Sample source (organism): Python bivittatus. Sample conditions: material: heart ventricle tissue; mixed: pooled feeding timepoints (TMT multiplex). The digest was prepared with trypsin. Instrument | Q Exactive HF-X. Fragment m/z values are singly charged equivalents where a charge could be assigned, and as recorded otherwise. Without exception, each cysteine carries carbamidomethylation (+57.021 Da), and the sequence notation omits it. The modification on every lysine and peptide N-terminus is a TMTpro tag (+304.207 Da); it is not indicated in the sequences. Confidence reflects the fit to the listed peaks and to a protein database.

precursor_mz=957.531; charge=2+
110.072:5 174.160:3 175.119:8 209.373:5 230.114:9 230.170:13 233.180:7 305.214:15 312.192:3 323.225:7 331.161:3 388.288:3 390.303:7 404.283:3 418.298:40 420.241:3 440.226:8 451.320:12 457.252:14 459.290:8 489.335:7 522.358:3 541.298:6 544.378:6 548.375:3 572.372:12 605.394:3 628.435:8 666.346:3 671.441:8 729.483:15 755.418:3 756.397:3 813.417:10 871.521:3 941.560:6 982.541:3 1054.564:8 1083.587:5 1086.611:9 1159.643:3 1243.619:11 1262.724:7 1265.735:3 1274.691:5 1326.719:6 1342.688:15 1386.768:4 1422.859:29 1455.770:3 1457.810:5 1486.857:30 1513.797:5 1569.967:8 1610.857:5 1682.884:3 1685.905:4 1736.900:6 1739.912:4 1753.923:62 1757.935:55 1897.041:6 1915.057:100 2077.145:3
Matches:
- PGIVCTNLNIAPGQR	secure, 99%
Elemental formula: C76[13C]7H141N23[15N]2O24S
Calculated monoisotopic mass: 1913.0478 Da
Cleavages seen: 9 of 14
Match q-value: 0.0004
Source protein: Galectin (LGALS1, A0A9F2QAS4)
Stretches of unproven order: P1-G2, N7-L8, N9-I10, P12-Q14
Peak labels:
ion	m/z
y1	175.119
intact tag	305.214
y4-17	440.226
y4	457.252
b2	459.290
a3	544.378
b3	572.372
b4	671.441
y7	755.418
y9	982.541
y10	1083.587
b8	1159.643
y11	1243.619
y12	1342.688
b10	1386.768
y13	1455.770
b11	1457.810